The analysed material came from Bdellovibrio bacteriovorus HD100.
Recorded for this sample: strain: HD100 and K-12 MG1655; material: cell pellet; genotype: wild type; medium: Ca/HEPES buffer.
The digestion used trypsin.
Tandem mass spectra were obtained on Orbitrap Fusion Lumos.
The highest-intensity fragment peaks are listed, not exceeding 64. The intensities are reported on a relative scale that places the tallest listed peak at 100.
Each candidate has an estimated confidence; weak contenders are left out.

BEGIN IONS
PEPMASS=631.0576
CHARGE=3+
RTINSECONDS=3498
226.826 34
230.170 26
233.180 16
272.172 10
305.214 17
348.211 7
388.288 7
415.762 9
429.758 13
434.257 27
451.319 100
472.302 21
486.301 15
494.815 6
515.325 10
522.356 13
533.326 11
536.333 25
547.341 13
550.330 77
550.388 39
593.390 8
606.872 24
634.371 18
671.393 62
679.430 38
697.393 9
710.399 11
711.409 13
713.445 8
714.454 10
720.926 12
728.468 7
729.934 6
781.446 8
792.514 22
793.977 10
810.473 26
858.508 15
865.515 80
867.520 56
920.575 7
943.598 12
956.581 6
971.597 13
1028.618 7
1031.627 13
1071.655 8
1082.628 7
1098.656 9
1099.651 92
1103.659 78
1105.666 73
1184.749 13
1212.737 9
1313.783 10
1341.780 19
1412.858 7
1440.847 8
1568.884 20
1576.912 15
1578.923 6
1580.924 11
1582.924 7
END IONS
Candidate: (tmtpro)-RAPTQLQIEVK(tmtpro) [almost certain]
Mods: a TMTpro tag on the N-terminus and a TMTpro tag on K11 | Error: -2.0 ppm | Bonds covered: 6 of 10 | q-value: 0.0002 | Protein match: Putative phosphodiesterase (glpQ, Q6MN75) | Location: 91-101
Peaks accounted for: 451.319 [y1+], 1099.651 [b7+], 550.330 [b7++], 671.393 [b9++], 550.388 [y2+], 679.430 [y3+], 606.872 [b8++], 792.514 [y4+], 1341.780 [b9+], 305.214 [whole tag], 486.301 [b6++], 858.508 [b5+], 971.597 [b6+], 429.758 [b5++], 1184.749 [a8+], 943.598 [a6+], 720.926 [b10++], 1313.783 [a9+], 515.325 [b2-NH3+], 1212.737 [b8+], 1440.847 [b10+], 1071.655 [a7+], 920.575 [y5+], 1412.858 [a10+], 1082.628 [b7-NH3+]